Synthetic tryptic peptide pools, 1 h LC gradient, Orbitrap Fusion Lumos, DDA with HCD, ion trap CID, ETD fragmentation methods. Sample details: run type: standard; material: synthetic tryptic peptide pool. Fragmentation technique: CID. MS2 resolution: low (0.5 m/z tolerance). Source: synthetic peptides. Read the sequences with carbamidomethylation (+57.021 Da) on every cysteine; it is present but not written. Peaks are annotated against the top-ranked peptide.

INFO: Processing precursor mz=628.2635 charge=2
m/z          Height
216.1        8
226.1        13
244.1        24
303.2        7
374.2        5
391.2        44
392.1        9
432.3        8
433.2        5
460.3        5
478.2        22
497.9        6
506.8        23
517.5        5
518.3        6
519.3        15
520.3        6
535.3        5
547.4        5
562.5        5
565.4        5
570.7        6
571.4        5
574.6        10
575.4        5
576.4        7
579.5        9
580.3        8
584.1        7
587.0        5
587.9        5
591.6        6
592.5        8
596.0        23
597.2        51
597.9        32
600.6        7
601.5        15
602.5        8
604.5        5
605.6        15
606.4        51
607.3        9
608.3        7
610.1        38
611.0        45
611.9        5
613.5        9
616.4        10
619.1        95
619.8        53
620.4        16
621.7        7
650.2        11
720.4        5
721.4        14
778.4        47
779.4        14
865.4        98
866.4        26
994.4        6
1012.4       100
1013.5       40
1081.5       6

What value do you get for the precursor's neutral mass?
Take the m/z, subtract 1.00728, multiply what remains by 2, and you get 1254.512 Da.

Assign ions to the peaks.
m/z 303.2: y2 +QR
m/z 432.3: y3 +E
m/z 519.3: y4 +S
m/z 606.4: y5 +S
m/z 721.4: y6 +D
m/z 778.4: y7 +G
m/z 865.4: y8 +S
m/z 1012.4: y9 +F
m/z 506.8: y9^2
m/z 571.4: y10^2 +E
m/z 244.1: b2 +NE
m/z 391.2: b3 +F
m/z 478.2: b4 +S
m/z 535.3: b5 +G
m/z 650.2: b6 +D
m/z 1081.5: b10
m/z 994.4: y9-H2O
m/z 226.1: b2-H2O
m/z 374.2: b3-NH3
m/z 460.3: b4-H2O
m/z 518.3: b5-NH3
m/z 720.4: b7-NH3
m/z 216.1: a2
m/z 619.1: prec-H2O^2
m/z 392.1: b3 iso1
m/z 520.3: y4 iso1
m/z 607.3: y5 iso1
m/z 779.4: y7 iso1
m/z 866.4: y8 iso1
m/z 1013.5: y9 iso1

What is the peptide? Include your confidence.
NEFSGDSSEQR, probability 0.99

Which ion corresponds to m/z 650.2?
Peak at m/z 650.2, assigned b6: the first 6 residues (NEFSGD), charge 1+.

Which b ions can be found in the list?
b2, b3, b4, b5, b6 and b10.